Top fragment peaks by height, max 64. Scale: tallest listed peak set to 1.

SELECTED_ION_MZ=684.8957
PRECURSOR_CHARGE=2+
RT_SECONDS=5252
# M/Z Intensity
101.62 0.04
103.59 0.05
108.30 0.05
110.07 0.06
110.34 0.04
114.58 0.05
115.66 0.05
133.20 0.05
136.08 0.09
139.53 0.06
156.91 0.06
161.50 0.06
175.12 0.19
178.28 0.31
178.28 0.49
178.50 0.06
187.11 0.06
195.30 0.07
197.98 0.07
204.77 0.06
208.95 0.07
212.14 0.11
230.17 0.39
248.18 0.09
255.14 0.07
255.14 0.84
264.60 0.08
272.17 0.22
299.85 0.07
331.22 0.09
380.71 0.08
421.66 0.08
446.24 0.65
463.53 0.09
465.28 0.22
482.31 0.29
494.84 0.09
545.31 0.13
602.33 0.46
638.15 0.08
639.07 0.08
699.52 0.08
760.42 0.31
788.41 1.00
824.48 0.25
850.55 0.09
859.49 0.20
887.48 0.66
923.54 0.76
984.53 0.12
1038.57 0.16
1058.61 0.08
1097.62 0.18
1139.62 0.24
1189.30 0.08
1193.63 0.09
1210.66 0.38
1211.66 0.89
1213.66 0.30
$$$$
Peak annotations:
175.12: y1
272.17: y2
482.31: y4
824.48: y7
923.54: y8
1038.57: y9
331.22: b1
446.24: b2
545.31: b3
602.33: b4
788.41: b5
887.48: b6
984.53: b7
1097.62: b8
255.14: y2-NH3
465.28: y4-NH3
760.42: a5
859.49: a6
230.17: tag ion
Best hit: (tmt)-TDVGWVPLPR, 99%
Monoisotopic mass: 1367.7764 Da; Mass error: +0.3 ppm; Intensity explained: 59%; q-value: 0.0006; Protein: Complement factor H (CFH, A0A8C0S2A6); Observed mass: 1367.777 Da; Specificity: one end was not made by the enzyme

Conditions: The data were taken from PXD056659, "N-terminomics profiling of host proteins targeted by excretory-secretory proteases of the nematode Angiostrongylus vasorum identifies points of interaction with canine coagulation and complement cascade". The study covers Canis lupus familiaris and Angiostrongylus vasorum. Experimental condition: material: serum; health: healthy; tmt channels: Angiostrongylus vasorum ESP-treated and PBS control, 5 dogs each; extract: post-polymer N-terminal peptides (TAILS). Proteins were proteolysed with trypsin. Tandem mass spectra were obtained on Orbitrap Fusion Lumos by means of HCD fragmentation.